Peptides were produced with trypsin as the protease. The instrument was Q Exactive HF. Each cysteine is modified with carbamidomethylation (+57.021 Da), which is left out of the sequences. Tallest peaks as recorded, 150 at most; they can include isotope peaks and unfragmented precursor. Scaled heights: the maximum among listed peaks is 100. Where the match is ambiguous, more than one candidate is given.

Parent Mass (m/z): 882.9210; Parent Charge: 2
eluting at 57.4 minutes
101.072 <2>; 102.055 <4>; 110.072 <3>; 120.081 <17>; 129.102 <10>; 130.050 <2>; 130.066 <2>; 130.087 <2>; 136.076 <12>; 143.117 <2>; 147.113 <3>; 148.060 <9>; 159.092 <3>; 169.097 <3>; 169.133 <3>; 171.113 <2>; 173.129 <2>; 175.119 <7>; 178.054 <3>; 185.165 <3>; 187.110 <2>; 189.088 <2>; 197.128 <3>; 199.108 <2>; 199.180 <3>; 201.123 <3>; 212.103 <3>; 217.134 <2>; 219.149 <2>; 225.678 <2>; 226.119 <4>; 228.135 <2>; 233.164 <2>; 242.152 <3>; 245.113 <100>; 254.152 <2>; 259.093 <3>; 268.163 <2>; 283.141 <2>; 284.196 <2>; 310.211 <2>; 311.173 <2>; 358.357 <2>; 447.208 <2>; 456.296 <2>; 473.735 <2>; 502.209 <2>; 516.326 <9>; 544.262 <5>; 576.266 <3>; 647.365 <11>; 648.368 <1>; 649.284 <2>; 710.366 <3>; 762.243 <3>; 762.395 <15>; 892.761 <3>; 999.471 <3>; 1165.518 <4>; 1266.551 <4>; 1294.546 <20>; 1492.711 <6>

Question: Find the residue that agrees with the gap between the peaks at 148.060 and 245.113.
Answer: The spacing of 97.053 matches proline (P), whose residue mass is 97.053.

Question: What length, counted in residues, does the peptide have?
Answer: Length: 14 residues.

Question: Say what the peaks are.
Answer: imm. E at 102.055, imm. F at 120.081, y1-H2O at 130.050, y1 at 148.060, y2 at 245.113, internal EE at 259.093, b4 at 516.326, b5 at 647.365, b5 13C at 648.368, b6 at 762.395, b9 at 1165.518, a10 at 1266.551, b10 at 1294.546

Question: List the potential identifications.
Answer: RVFIMDNCEELIPE
Confidence: 99%

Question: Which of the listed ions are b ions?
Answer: b4, b5, b6, b9 and b10.